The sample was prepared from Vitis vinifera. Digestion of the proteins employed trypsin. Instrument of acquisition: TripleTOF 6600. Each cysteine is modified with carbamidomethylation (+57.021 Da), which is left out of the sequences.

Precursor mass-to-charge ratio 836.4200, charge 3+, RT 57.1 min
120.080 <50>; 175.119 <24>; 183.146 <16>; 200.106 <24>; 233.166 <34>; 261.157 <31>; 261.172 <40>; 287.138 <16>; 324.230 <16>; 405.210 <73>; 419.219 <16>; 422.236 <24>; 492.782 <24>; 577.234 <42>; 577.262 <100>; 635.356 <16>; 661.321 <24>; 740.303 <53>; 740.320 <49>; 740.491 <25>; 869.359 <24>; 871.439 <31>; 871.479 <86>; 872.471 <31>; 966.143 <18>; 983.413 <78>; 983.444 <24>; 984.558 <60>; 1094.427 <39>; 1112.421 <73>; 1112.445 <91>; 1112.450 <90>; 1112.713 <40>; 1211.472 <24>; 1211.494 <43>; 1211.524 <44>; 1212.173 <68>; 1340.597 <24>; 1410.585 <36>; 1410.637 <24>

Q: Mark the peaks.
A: 175.119 = y(1) +R, 405.210 = y(3) +TE, 577.262 = y(5) +GD, 740.320 = y(6) +Y, 869.359 = y(7) +E, 983.413 = y(8) +N, 1112.450 = y(9) +E, 1211.524 = y(10) +V, 1410.637 = y(12) +AQ, 261.157 = b(2) +LF, 419.219 = b(4) +AS, 661.321 = b(7) +QGG, 871.479 = b(9) +PI, 984.558 = b(10) +I, 287.138 = y(2)-NH3, 1094.427 = y(9)-H2O, 233.166 = a(2), 200.106 = internal-AQ, 324.230 = internal-PII, 120.080 = imm(F), 872.471 = b(9) iso1

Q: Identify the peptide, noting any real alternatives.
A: LFASQGGPIILAQVENEYGDTER (prob. 99%)

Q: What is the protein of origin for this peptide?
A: Beta-galactosidase (VIT_07s0031g02480, D7SWF1), residues 163 to 185.

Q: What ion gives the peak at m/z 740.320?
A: m/z 740.320 represents y(6), namely the last 6 residues (YGDTER), charge 1+.

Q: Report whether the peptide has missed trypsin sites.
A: No missed sites.

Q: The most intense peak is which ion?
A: Ion y(5) is the peak at m/z 577.262: the last 5 residues (GDTER), charge 1+.